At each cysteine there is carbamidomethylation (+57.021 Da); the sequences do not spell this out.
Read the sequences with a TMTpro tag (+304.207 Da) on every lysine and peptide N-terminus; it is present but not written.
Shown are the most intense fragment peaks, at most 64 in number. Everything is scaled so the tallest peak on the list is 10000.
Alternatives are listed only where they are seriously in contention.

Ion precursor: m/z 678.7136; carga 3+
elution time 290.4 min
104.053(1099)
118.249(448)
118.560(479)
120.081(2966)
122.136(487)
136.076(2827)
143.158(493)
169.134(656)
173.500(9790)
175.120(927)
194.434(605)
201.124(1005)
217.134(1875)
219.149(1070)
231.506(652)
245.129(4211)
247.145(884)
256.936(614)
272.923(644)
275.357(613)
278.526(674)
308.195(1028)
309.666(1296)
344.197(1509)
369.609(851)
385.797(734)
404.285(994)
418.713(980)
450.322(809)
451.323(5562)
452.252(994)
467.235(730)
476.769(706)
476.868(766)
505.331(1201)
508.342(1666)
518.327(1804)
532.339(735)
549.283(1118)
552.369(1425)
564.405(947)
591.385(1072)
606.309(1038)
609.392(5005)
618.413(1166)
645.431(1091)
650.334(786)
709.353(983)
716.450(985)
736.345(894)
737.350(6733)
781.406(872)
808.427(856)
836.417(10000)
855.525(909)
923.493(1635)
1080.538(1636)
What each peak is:
ion	m/z
imm M	104.05
imm F	120.08
internal-PF-CO	217.13
internal-FV-CO	219.15
internal-PF	245.13
internal-FV	247.15
internal-VPF	344.20
y1	451.32
b2	549.28
y2	552.37
y3-H2O	591.39
b3	606.31
y3	609.39
a4	709.35
b4	737.35
a5	808.43
b5	836.42
y5	855.53
b7	1080.54
Possible sequences:
- EDGMVPFVFVGTK 99%
PTMs: only the fixed ones | Chemical formula: C82[13C]14H150N16[15N]4O25S | Error: +1.8 ppm | Share of listed intensity explained: 53% | Bond coverage: 9 of 12 | Protein: RNA-binding protein FXR1 (Fxr1, Q61584) | Protein positions: 329-341 | Measured neutral mass: 2033.119 Da | Order not fixed by the main ion series: E1-D2, P6-F7, F9-V10

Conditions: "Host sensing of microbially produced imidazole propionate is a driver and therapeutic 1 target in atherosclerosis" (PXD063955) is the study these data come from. Species sampled: Mus musculus. Protein digestion was performed with trypsin. The fragmentation method was HCD, and the measurements were made on Orbitrap Fusion.